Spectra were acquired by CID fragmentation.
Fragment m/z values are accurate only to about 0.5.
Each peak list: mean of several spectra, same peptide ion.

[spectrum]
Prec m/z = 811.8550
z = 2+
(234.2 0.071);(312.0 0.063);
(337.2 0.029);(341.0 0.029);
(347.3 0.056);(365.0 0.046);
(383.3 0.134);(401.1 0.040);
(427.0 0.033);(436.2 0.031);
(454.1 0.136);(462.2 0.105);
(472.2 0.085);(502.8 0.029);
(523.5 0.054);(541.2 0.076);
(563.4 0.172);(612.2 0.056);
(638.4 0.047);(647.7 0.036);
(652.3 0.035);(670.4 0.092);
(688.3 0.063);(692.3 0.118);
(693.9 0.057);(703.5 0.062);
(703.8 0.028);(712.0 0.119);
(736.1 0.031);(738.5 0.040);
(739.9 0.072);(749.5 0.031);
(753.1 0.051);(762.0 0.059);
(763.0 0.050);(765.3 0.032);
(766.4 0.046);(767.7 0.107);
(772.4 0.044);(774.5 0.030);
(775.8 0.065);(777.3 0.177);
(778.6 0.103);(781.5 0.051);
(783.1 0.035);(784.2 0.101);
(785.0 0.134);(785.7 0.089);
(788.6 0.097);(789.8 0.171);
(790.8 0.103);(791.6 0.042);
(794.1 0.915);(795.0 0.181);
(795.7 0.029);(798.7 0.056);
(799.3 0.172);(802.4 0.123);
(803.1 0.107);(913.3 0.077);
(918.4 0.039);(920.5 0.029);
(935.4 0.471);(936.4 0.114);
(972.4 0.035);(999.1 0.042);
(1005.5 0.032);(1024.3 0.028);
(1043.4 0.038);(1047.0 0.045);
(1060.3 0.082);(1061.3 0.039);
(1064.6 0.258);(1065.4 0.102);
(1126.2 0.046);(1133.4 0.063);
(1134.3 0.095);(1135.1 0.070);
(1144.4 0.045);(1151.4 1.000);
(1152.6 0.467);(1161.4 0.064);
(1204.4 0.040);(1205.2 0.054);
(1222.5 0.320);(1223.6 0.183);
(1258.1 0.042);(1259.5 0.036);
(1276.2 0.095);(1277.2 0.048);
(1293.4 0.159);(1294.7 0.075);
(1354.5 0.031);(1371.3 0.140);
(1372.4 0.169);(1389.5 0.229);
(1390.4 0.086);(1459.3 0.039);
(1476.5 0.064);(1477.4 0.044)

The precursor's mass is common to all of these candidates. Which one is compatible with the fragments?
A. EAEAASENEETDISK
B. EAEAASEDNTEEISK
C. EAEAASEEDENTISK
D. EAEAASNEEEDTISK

Candidate A.

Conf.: 0.99
Marked peaks:
y2 234.2
b3-H2O 312.0
y3 347.3
b4-H2O 383.3
b4 401.1
b5-H2O 454.1
y4 462.2
b5 472.2
b6-H2O 541.2
y5 563.4
b7 688.3
y6 692.3
y13(2+) 712.0
b8-H2O 784.2
b8 802.4
p-H2O(2+) 803.1
b9-H2O 913.3
y8-NH3 918.4
y8 935.4
y8 M+1 936.4
b10-NH3 1043.4
b10 1060.3
b10 M+1 1061.3
y9 1064.6
y9 M+1 1065.4
b11-NH3 1144.4
y10 1151.4
y10 M+1 1152.6
b11 1161.4
y11-H2O 1204.4
y11 1222.5
y11 M+1 1223.6
b12-NH3 1259.5
b12 1276.2
b12 M+1 1277.2
y12 1293.4
b13-NH3 1372.4
b13 1389.5
b13 M+1 1390.4